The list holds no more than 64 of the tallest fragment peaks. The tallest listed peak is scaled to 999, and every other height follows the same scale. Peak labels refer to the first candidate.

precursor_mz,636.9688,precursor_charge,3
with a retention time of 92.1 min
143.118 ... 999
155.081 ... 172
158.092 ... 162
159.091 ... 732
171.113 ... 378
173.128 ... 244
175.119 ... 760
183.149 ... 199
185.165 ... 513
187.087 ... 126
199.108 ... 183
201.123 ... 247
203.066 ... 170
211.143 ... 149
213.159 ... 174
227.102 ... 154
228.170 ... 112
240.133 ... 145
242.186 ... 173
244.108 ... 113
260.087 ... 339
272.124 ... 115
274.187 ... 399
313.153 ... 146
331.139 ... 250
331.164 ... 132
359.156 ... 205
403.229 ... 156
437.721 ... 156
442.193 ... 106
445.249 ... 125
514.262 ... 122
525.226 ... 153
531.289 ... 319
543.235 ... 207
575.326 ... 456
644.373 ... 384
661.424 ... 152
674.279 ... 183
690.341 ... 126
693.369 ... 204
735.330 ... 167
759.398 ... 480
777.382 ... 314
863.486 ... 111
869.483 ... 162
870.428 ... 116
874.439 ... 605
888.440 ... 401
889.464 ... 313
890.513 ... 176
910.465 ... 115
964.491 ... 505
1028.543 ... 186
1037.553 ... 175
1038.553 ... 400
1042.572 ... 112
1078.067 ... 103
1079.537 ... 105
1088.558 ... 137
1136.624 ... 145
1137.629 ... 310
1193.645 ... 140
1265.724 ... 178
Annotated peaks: 175.119 y1 +R | 274.187 y2 +V | 403.229 y3 +E | 531.289 y4 +Q | 644.373 y5 +I | 759.398 y6 +D | 888.440 y7 +E | 1088.558 y9 +SI | 199.108 b2 +TP | 543.235 b5 +ESQ | 674.279 b6 +M | 158.092 y1-NH3 | 514.262 y4-NH3 | 870.428 y7-H2O | 525.226 b5-H2O | 171.113 a2 | 442.193 int PESQ
Interpretation: TPESQMFSIEDIQEVR
Confidence in the match: 0.99
Chemical formula: C81H129N21O30S
Precursor error: -4.7 ppm
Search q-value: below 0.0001
Protein match: Phosphoinositide phospholipase C (PLCD1, A0A3Q2HRP7)
Organism: Equus caballus

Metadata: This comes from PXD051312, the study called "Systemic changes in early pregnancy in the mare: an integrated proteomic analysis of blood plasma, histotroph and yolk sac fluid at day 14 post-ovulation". Organism(s): Equus caballus. The protein sample was treated with trypsin for digestion. Frag. method: HCD.